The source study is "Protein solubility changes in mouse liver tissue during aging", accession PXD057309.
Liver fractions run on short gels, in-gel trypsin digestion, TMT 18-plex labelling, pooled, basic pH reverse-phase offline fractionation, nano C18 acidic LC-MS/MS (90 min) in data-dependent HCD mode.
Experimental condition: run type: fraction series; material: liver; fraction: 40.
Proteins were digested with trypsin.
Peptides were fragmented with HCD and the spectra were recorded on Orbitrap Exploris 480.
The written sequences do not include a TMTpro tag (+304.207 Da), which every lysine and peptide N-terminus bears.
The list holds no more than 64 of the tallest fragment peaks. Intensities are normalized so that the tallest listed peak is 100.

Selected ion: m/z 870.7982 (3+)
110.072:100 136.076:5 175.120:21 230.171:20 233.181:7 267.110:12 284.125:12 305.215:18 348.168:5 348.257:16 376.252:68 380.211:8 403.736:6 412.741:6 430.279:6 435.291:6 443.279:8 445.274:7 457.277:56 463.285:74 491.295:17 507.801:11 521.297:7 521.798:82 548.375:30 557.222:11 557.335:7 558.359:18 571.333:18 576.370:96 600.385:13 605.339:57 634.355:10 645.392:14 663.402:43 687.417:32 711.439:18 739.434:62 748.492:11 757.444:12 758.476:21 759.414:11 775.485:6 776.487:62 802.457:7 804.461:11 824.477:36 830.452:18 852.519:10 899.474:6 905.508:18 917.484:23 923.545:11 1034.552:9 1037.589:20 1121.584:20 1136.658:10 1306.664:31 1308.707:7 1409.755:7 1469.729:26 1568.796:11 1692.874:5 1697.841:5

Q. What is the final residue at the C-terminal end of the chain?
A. Arginine, symbol R.

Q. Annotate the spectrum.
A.
175.120 y1+
634.355 y6+
804.461 y8+
905.508 y9+
1034.552 y10+
1121.584 y11+
1306.664 y13+
1469.729 y14+
1568.796 y15+
1697.841 y16+
463.285 b2+
576.370 b3+
663.402 b4+
776.487 b5+
457.277 b6++
521.798 b7++
571.333 b8++
445.274 b2-H2O+
558.359 b3-H2O+
645.392 b4-H2O+
758.476 b5-H2O+
435.291 a2+
548.375 a3+
748.492 a5+
267.110 internal HE
110.072 immonium H
136.076 immonium Y
305.215 intact tag

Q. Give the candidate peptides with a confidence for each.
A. TGLSIHEVYGQSETGISSATLR
Reliability: 0.99